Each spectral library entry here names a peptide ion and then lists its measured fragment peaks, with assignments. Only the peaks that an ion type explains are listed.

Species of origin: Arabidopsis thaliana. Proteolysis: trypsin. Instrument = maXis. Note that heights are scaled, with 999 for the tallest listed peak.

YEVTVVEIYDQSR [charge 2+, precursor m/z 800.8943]
293.111|170 "b2"
390.209|138 "y3"
392.183|209 "b3"
475.218|317 "b4-H2O"
505.230|141 "y4"
781.380|205 "y6"
910.427|670 "y7"
1009.488|999 "y8"
1108.568|234 "y9"
1209.608|705 "y10"
1308.689|189 "y11"
How sure: secure